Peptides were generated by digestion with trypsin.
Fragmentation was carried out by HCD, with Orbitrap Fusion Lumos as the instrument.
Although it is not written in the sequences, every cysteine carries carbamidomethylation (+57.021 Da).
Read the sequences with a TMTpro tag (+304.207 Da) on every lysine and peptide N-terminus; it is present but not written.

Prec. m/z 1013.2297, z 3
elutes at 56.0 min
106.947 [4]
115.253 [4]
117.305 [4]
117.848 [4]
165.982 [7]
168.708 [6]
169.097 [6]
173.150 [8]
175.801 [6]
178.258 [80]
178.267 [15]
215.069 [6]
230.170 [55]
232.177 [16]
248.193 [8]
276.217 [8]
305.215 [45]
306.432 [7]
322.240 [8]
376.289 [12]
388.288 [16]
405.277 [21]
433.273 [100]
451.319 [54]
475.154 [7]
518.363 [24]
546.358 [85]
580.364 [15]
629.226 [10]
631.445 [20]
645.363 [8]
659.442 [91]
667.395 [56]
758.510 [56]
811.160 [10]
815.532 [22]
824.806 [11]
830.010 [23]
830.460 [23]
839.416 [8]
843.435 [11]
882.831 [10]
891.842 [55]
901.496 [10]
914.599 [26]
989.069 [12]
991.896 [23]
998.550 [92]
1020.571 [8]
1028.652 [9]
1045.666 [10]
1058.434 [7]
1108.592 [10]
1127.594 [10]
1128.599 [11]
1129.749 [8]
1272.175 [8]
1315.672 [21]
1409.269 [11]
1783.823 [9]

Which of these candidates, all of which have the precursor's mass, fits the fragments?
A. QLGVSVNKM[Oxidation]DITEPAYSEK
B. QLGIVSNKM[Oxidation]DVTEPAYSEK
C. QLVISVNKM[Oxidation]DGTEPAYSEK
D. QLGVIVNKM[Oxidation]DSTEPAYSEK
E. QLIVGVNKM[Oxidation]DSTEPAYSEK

E fits best. The counts of b and y ions that match are 10 for A, 11 for B, 11 for C, 14 for D and 16 for E.

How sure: firm
Fragment matches: int(PA) (169.10), tag ion (305.22), a1 (405.28), b1 (433.27), y1 (451.32), a2 (518.36), b2 (546.36), y2 (580.36), a3 (631.45), b3 (659.44), y3 (667.40), b4 (758.51), b5 (815.53), y4 (830.46), y5 (901.50), b6 (914.60), precursor-CH4SO 3+ (991.90), y6 (998.55), b13 2+ (1020.57), b7 (1028.65), y7 (1127.59), y7 13C (1128.60), y9 (1315.67)